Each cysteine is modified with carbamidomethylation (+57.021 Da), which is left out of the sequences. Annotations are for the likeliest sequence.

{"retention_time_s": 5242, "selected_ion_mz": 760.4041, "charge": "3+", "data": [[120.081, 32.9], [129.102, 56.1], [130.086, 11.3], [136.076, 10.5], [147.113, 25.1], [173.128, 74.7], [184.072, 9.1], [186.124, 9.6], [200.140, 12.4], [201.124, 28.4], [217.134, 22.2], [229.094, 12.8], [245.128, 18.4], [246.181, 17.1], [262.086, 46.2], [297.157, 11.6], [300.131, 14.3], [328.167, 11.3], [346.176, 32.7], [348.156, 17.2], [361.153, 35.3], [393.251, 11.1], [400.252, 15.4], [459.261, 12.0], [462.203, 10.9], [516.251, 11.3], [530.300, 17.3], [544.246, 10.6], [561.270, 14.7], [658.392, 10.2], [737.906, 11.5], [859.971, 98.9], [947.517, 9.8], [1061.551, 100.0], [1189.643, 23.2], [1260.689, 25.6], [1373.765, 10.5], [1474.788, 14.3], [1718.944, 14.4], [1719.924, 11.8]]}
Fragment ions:
147.113 → y1
246.181 → y2
393.251 → y3
1061.551 → y9
1189.643 → y10
1260.689 → y11
1373.765 → y12
737.906 → y13(2+)
1718.944 → y15
859.971 → y15(2+)
201.124 → b2
348.156 → b3
462.203 → b4
561.270 → b5
129.102 → y1-H2O
130.086 → y1-NH3
544.246 → b5-NH3
173.128 → a2
200.140 → internal-AK
217.134 → internal-PF-CO
245.128 → internal-PF
262.086 → internal-M(+15.99)N
328.167 → internal-PFT-H2O
346.176 → internal-PFT
361.153 → internal-M(+15.99)NV
459.261 → internal-PFTL
530.300 → internal-PFTLA
658.392 → internal-PFTLAK
120.081 → imm. F
Best match: SLM(+15.99)NVPFTLAKPELEAEFVK (high, 99%)
Formula: C105H167N23O31S
Theoretical neutral mass: 2278.1919 Da
Error: -0.6 ppm
Matched intensity: 86%
Backbone bonds with an ion: 12 of 19
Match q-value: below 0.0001
Source protein: Phosphoserine aminotransferase (A0A3Q7F688)
Protein positions: 264-283
Taxon: Solanum lycopersicum
Precursor neutral mass: 2278.190 Da

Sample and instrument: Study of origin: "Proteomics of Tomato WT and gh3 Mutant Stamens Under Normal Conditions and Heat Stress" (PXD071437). The sample analysed here came from Solanum lycopersicum. Protein digestion was performed with trypsin. The instrument in this experiment was Q Exactive.